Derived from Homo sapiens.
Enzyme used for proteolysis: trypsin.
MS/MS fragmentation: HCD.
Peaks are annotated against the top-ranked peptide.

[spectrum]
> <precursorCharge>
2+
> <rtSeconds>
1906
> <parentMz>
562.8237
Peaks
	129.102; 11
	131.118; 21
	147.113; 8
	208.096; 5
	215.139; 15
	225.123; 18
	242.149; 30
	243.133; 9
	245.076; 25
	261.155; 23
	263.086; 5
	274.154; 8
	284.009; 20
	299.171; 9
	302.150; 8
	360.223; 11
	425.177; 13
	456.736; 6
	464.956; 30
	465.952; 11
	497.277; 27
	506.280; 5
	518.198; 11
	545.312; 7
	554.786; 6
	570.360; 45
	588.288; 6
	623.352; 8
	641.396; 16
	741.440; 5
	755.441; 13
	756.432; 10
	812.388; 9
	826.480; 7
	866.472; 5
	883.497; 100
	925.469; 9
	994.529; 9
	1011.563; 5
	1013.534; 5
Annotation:
147.113	y1
261.155	y2
360.223	y3
570.360	y5
641.396	y6
755.441	y7
826.480	y8
883.497	y9
1011.563	y10
506.280	y10^2
242.149	b2
299.171	b3
129.102	y1-H2O
866.472	y9-NH3
994.529	y10-NH3
225.123	b2-NH3
Proposed peptides:
  IQGANAPLVNK, 99%
Molecular formula: C49H85N15O15
Monoisotopic mass: 1123.6350 Da
Error: -1.9 ppm
Intensity explained: 53%
Protein: Thioredoxin domain-containing protein 3 (NME8, Q8N427)
Residues: 98-108
Species: Homo sapiens